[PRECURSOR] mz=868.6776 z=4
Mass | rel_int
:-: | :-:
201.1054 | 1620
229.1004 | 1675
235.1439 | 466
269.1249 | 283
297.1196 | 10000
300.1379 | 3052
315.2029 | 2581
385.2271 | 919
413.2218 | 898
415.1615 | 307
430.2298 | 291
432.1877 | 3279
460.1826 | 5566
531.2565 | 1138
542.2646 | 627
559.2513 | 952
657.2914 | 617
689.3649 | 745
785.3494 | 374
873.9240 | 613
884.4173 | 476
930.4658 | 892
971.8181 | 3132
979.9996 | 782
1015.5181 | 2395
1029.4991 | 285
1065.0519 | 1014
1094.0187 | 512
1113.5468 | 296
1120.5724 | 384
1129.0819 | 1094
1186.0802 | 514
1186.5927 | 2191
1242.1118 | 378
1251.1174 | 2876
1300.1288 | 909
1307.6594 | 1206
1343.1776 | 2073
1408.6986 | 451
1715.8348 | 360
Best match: [-17.0265]-QGQYVPMAIEDQVAVIYC[+57.0215]GVRGHLDKMDPAK
Est. probability: 99%
Calculated mass: 3470.6785 Da
Precursor mass error: +0.8 ppm
Bond coverage: 17 of 30
Source protein: ATP synthase subunit alpha, mitochondrial (blw, P35381)
Residues: 472-502
Order not fixed by the main ion series: Q1-Q3, Y17-D25, K26-M27, P29-K31
Matched peaks:
- 315.20: y(3)
- 430.23: y(4)
- 689.36: y(6)
- 873.92: y(15)++
- 930.47: y(16)++
- 980.00: y(17)++
- 1015.52: y(18)++
- 1065.05: y(19)++
- 1129.08: y(20)++
- 1186.59: y(21)++
- 1251.12: y(22)++
- 1307.66: y(23)++
- 1343.18: y(24)++
- 1408.70: y(25)++
- 971.82: y(26)+++
- 297.12: b(3)
- 460.18: b(4)
- 559.25: b(5)
- 1120.57: y(20)-NH3++
- 1242.11: y(22)-H2O++
- 269.12: a(3)
- 432.19: a(4)
- 531.26: a(5)
- 201.11: internal PM-CO
- 229.10: internal PM
- 300.14: internal PMA
- 413.22: internal PMAI
- 415.16: internal MDPA
- 542.26: internal PMAIE
- 657.29: internal PMAIED

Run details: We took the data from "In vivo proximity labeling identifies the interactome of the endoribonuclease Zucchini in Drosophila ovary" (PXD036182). Sample: Drosophila melanogaster. Sample conditions: material: ovary; genotype: transgenic Zucchini-TurboID; treatment: bait: Zucchini-TurboID; extract: streptavidin-enriched biotinylated peptides. Protease: trypsin. Tandem mass spectra were obtained on Orbitrap Eclipse by means of HCD fragmentation.